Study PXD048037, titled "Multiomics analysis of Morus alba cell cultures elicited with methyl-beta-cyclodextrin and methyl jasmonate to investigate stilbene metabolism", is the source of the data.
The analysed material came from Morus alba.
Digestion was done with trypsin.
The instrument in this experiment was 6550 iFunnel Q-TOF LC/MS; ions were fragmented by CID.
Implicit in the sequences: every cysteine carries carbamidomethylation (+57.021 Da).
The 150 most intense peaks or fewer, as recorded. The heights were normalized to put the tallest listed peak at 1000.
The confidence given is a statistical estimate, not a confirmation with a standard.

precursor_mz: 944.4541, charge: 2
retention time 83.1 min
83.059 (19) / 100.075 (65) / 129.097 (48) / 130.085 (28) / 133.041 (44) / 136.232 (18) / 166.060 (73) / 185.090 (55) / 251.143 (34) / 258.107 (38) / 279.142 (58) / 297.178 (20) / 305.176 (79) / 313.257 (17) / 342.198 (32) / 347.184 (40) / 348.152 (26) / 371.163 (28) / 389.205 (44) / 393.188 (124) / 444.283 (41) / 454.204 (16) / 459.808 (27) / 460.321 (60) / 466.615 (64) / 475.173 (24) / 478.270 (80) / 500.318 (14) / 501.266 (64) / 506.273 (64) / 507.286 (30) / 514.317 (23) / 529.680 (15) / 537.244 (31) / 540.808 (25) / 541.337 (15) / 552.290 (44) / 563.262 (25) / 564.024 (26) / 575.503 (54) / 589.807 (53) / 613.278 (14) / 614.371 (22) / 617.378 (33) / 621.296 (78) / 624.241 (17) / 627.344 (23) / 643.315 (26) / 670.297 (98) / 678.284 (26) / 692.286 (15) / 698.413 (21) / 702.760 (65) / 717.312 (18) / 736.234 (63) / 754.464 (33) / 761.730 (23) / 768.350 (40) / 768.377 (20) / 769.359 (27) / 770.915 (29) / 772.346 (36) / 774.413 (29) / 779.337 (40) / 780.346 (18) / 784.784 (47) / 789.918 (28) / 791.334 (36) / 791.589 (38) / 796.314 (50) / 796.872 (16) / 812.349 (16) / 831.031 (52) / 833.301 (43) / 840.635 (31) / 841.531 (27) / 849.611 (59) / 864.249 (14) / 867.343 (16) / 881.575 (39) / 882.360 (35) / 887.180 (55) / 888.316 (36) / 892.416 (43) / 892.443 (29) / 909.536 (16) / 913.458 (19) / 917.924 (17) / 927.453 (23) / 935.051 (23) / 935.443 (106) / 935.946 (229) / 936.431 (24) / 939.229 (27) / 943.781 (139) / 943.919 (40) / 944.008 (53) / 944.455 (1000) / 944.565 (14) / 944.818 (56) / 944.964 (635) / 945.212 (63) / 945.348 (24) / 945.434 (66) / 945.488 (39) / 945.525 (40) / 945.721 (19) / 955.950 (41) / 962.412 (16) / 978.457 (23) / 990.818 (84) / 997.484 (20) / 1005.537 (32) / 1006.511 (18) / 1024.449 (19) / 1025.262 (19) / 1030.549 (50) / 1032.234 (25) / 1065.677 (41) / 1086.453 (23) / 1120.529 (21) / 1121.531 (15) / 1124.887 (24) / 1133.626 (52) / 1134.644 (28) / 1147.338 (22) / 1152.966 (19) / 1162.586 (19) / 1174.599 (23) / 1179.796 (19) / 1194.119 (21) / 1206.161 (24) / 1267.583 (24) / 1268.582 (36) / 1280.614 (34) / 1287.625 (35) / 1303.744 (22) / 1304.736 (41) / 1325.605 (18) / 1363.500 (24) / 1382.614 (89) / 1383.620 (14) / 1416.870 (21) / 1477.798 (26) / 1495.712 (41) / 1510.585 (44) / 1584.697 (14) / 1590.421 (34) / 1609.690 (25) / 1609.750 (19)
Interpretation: (+27.99)-HLNLDFDLITDEETGK
How sure: good
Alternatives: none found
Chemical formula: C82H126N20O31
Theoretical neutral mass: 1886.8898 Da
Error: +2.0 ppm
Matched intensity: 21%
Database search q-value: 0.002
Order taken from the database: D7-L8, T14-K16
Peak labels:
* 130.09 = y1-NH3
* 166.06 = b1
* 251.14 = a2
* 279.14 = b2
* 305.18 = y3
* 342.20 = DLI internal
* 393.19 = b3
* 478.27 = a4
* 506.27 = b4
* 563.26 = y5
* 621.30 = b5
* 678.28 = y6
* 768.35 = b6
* 769.36 = b6 13C
* 779.34 = y7
* 780.35 = y7 13C
* 796.87 = y14-NH3++
* 892.42 = y8
* 935.44 = prec-H2O++
* 935.95 = prec-NH3++
* 978.46 = b8-H2O
* 1120.53 = y10
* 1121.53 = y10 13C
* 1267.58 = y11
* 1268.58 = y11 13C
* 1325.61 = b11
* 1382.61 = y12
* 1383.62 = y12 13C
* 1495.71 = y13
* 1609.75 = y14